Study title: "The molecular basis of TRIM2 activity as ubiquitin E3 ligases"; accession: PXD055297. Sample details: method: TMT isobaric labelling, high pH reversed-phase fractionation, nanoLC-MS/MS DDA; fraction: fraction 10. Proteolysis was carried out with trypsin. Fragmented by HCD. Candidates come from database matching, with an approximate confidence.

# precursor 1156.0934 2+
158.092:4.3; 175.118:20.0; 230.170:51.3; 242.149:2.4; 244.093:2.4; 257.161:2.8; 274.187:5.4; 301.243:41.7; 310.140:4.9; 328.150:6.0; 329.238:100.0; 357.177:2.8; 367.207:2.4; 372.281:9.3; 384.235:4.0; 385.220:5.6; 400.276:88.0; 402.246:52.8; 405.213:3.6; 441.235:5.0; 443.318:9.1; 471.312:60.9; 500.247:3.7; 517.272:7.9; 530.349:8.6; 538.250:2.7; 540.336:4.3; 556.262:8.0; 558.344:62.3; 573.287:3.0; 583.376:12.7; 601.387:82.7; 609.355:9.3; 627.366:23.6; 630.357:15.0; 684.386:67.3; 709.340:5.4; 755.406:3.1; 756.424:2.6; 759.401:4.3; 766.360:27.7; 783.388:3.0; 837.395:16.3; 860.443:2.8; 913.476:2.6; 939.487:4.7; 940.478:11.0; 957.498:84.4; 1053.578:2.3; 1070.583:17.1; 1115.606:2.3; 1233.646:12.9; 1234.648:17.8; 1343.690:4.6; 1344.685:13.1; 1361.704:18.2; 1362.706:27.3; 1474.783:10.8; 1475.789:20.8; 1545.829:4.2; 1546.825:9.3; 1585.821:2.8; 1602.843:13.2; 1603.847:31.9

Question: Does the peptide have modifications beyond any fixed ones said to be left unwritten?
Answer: Yes (a TMT 6/10/11-plex tag on the N-terminus and trioxidation on C5).

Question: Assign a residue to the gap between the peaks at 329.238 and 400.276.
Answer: Spacing 71.038 -> alanine (A), residue mass 71.037.

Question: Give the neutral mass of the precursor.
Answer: It comes to 2310.172 Da, via (m/z − 1.00728) × 2.

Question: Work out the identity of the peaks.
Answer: 175.118 (y1); 274.187 (y2); 402.246 (y3); 517.272 (y4); 630.357 (y5); 759.401 (y6); 860.443 (y7); 957.498 (y8); 1070.583 (y9); 1233.646 (y10); 1361.704 (y11); 1474.783 (y12); 1545.829 (y13); 1602.843 (y14); 329.238 (b1); 400.276 (b2); 471.312 (b3); 558.344 (b4); 709.340 (b5); 766.360 (b6); 837.395 (b7); 158.092 (y1-NH3); 257.161 (y2-NH3); 384.235 (y3-H2O); 385.220 (y3-NH3); 500.247 (y4-NH3); 939.487 (y8-H2O); 940.478 (y8-NH3); 1343.690 (y11-H2O); 1344.685 (y11-NH3); 1585.821 (y14-NH3); 540.336 (b4-H2O); 301.243 (a1); 372.281 (a2); 443.318 (a3); 530.349 (a4); 242.149 (internal-IQ); 244.093 (internal-DQ); 310.140 (internal-PTE-H2O); 328.150 (internal-PTE); 357.177 (internal-LDQ); 405.213 (internal-IQY); 441.235 (internal-IPTE); 556.262 (internal-PTELD); 230.170 (whole tag); 1234.648 (y10 M+1); 1362.706 (y11 M+1)

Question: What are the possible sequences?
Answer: (tmt)-VAASC(triox)GAIQYIPTELDQVR [0.90]

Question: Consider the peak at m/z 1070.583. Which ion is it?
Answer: m/z 1070.583 corresponds to y9, i.e. the last 9 residues (IPTELDQVR), charge 1+.

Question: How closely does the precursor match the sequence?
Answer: The mass error is -0.3 ppm, as the calculated m/z is 1156.0937.